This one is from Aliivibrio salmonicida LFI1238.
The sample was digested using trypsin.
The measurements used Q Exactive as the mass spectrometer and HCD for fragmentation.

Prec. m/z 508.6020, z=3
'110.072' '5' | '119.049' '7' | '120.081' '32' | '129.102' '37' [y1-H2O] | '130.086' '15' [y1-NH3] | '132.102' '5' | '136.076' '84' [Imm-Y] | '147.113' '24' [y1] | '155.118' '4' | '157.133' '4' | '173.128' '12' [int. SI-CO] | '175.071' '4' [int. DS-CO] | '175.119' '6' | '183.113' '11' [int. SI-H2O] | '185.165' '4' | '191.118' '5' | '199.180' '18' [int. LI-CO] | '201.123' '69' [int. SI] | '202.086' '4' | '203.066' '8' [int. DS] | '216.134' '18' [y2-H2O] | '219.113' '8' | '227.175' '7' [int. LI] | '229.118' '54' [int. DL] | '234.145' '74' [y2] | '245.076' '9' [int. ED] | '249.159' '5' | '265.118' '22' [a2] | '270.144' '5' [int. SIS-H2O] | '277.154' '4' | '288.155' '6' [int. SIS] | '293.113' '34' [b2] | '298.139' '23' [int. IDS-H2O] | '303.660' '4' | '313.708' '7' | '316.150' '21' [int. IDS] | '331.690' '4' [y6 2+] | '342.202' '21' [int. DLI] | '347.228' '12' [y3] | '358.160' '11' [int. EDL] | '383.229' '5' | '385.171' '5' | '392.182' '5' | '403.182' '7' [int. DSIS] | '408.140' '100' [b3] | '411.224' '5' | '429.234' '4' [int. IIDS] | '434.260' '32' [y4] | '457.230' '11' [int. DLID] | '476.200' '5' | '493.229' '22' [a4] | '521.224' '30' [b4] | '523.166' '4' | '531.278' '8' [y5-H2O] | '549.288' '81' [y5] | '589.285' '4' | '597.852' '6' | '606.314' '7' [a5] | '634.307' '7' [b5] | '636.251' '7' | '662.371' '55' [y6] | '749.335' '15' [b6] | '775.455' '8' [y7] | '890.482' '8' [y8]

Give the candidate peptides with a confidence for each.
YEDLIDIIDSISK, 0.99

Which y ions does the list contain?
y1, y2, y3, y4, y5, y6, y7 and y8.

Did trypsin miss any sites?
There are none.

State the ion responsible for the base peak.
m/z 408.140 is due to b3, that is, the first 3 residues (YED), charge 1+.

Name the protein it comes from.
Membrane associated secretion system protein (tadG, B6ER02), residues 185 to 197.